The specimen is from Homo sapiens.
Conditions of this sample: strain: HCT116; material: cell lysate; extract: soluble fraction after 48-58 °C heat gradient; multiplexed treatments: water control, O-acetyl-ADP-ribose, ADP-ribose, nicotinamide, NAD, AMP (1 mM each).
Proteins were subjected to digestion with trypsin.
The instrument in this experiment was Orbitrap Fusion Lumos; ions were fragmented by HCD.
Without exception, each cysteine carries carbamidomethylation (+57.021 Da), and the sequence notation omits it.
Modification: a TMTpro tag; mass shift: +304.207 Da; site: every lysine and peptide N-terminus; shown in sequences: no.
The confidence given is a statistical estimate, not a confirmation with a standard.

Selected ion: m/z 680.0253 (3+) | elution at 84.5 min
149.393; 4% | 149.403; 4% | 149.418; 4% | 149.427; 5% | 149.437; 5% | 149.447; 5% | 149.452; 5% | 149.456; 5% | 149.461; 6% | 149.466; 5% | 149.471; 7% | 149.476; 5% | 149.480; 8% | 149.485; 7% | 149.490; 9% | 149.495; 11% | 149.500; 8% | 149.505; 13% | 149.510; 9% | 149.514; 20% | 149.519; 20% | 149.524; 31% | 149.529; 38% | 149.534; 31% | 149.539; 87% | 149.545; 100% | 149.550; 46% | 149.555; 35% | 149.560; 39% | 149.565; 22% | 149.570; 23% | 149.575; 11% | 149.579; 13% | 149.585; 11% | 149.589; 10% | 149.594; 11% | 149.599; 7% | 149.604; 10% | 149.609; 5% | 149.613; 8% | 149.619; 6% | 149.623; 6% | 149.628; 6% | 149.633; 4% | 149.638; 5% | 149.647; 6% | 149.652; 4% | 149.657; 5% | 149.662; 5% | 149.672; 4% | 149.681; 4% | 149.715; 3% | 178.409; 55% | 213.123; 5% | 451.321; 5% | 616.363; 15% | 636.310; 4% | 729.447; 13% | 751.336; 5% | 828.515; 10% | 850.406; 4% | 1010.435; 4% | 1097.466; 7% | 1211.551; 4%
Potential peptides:
#1 PVDLVLSCVDNFEAR: probable
Chemical formula: C83[13C]7H145N21[15N]2O28S
Calculated mass: 2037.0526 Da
Share of listed intensity explained: 7%
Bond coverage: 8 of 14
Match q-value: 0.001
From protein: Ubiquitin-like modifier-activating enzyme 5 (UBA5, Q9GZZ9)
Location: 174-188
Protein's organism: Homo sapiens
Observed mass: 2037.054 Da
Stretches of unproven order: P1-D3, N11-R15
Peak assignments:
616.363: b3
729.447: b4
828.515: b5
1097.466: y9
751.336: y6
1010.435: y8
636.310: y5
850.406: y7